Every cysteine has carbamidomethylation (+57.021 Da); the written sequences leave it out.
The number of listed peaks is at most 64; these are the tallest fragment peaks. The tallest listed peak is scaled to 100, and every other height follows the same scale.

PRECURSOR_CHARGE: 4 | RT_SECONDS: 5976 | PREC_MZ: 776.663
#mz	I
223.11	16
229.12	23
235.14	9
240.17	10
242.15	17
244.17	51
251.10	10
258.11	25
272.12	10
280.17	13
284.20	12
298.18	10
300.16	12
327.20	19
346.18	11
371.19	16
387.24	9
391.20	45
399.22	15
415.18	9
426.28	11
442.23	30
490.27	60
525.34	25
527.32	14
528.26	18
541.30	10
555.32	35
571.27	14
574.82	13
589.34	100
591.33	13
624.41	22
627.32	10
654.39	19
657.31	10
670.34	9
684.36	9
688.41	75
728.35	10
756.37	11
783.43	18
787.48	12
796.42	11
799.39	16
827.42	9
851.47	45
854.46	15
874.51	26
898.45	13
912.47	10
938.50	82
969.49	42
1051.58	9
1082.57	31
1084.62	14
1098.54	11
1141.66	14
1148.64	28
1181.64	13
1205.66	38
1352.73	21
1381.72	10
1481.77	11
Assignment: GLIDGVVEADLVEALQEFGPISYVVVM(+15.99)PK, probability 99%
Chemical formula: C142H227N31O44S
Intensity explained: 83%
Cleavages seen: 22 of 28
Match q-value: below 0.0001
Order not fixed by the main ion series: G1-I3, G5-V6, E13-A14, L15-Q16, P28-K29
Fragment assignments: 223.11 [int SY-CO] | 229.12 [int ID] | 242.15 [int LQ] | 244.17 [y2] | 251.10 [int SY] | 258.11 [int QE] | 272.12 [int DGV] | 280.17 [int PIS-H2O] | 284.20 [b3] | 298.18 [int PIS] | 300.16 [int VEA] | 327.20 [y3-CH4SO] | 346.18 [int VVM(+15.99)] | 371.19 [int LQE] | 391.20 [y3] | 399.22 [b4] | 415.18 [int VEAD] | 442.23 [int EALQ] | 490.27 [y4] | 525.34 [y5-CH4SO] | 527.32 [a6] | 555.32 [b6] | 574.82 [y10++] | 589.34 [y5] | 624.41 [y6-CH4SO] | 654.39 [b7] | 688.41 [y6] | 783.43 [b8] | 787.48 [y7-CH4SO] | 796.42 [y14-H2O++] | 851.47 [y7] | 854.46 [b9] | 874.51 [y8-CH4SO] | 938.50 [y8] | 969.49 [b10] | 1051.58 [y9] | 1082.57 [b11] | 1141.66 [y11-CH4SO] | 1148.64 [y10] | 1181.64 [b12] | 1205.66 [y11] | 1352.73 [y12] | 1381.72 [b14] | 1481.77 [y13]

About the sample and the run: Species sampled: Homo sapiens. Digestion: trypsin. Fragmentation by HCD.